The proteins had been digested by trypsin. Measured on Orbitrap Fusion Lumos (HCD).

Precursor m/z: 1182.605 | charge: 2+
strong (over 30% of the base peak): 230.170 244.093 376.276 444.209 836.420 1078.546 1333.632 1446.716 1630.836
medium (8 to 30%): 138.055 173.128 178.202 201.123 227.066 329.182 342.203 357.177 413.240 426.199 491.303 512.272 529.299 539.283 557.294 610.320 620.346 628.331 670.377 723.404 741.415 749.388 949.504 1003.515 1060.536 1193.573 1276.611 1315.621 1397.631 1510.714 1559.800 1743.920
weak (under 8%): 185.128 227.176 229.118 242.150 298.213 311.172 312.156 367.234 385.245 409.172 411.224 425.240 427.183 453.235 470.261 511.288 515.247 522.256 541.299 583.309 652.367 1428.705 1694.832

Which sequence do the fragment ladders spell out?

The neutral mass calculated from the precursor m/z 1182.605 and charge 2+ is 2363.195 Da.

y ions read from the C-terminal end; the starting point is water plus a proton (19.018):
y1 376.276: +357.258 = K(+229.16)
y2 491.303: +115.027 = D
y3 620.346: +129.043 = E
y4 749.388: +129.042 = E
y5 836.420: +87.032 = S
y6 949.504: +113.084 = L/I
y7 1078.546: +129.042 = E
y8 1193.573: +115.027 = D
y10 1397.631: +204.058 = a gap (could be G + M(+15.99), in either order)
y11 1510.714: +113.083 = L/I
y13 1694.832: +184.118 = a gap (could be A + L/I, in either order)
Gap between the last y ion and the whole peptide (MH+): 669.37 = unidentified residues

Here is the b series, read from the N-terminus and starting from a proton (1.007):
b2 201.123: +200.116 = a gap (could be L/I + S, or T + V, in either order)
b3 329.182: +128.059 = Q
b4 444.209: +115.027 = D
b5 557.294: +113.085 = L/I
b6 670.377: +113.083 = L/I
b7 741.415: +71.038 = A

Joining the ladders at b 741.415 and y 1510.714: 113.08 = L/I

These singly charged ions give only part of the sequence: (200.116 Da)QDLLALL(204.058 Da)DELSEEDK(+229.16). L stands for leucine or isoleucine, which have the same mass.

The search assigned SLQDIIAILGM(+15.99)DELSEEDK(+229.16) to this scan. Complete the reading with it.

The gap of 200.116 is SL, calculated 200.116.
The gap of 204.058 is GM(+15.99), calculated 204.057.
The whole peptide comes to 2363.198 Da, against 2363.195 measured.

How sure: secure, 99%
Peak labels: 173.128: a2, 185.128: internal IA, 201.123: b2, 227.176: internal II, 229.118: internal DI, 230.170: tag ion, 242.150: internal LQ, 244.093: internal QD, 298.213: internal IIA, 311.172: b3-H2O, 312.156: b3-NH3, 329.182: b3, 342.203: internal DII, 357.177: internal LQD, 376.276: y1, 413.240: internal DIIA, 426.199: b4-H2O, 427.183: b4-NH3, 444.209: b4, 470.261: internal LQDI, 491.303: y2, 529.299: a5, 539.283: b5-H2O, 557.294: b5, 620.346: y3, 652.367: b6-H2O, 670.377: b6, 723.404: b7-H2O, 741.415: b7, 749.388: y4, 836.420: y5, 949.504: y6, 1060.536: y7-H2O, 1078.546: y7, 1193.573: y8, 1276.611: y9-CH4SO, 1333.632: y10-CH4SO, 1397.631: y10, 1446.716: y11-CH4SO, 1510.714: y11, 1559.800: y12-CH4SO, 1630.836: y13-CH4SO, 1694.832: y13, 1743.920: y14-CH4SO